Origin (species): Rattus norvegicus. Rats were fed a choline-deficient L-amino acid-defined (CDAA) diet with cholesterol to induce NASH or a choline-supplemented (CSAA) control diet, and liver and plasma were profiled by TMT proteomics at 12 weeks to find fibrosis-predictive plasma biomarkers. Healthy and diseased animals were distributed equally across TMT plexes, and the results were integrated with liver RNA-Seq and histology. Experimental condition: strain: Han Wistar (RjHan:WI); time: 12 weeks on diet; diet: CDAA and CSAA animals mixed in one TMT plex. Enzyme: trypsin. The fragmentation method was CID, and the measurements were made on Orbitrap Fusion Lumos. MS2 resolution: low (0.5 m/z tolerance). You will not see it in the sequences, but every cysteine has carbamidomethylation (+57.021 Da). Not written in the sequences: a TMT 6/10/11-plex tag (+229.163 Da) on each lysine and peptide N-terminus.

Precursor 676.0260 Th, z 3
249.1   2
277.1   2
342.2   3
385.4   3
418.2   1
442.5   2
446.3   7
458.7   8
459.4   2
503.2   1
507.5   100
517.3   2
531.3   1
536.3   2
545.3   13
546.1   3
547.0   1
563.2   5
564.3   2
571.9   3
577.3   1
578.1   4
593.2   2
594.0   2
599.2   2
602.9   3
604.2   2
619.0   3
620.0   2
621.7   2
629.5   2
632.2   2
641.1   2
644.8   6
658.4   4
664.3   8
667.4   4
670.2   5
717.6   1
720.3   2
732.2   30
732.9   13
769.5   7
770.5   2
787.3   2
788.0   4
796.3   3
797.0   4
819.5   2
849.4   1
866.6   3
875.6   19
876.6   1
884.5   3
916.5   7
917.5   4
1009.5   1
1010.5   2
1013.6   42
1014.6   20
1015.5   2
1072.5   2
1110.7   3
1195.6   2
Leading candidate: QQIAVDEPPPEGCK
Confidence: 99%
Modifications: only the fixed ones
Monoisotopic mass: 2025.0607 Da
Precursor mass error: -2.2 ppm
Explained intensity: 47%
Backbone bonds with an ion: 5 of 13
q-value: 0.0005
Marked peaks: 458.7 [y6²⁺]; 507.5 [y7²⁺ or b7²⁺]; 571.9 [y8²⁺]; 593.2 [y3]; 629.5 [y9²⁺]; 769.5 [b5]; 770.5 [b5 13C]; 819.5 [y5]; 884.5 [b6]; 916.5 [y6]; 917.5 [y6 13C]; 1013.6 [y7 or b7]; 1110.7 [b8]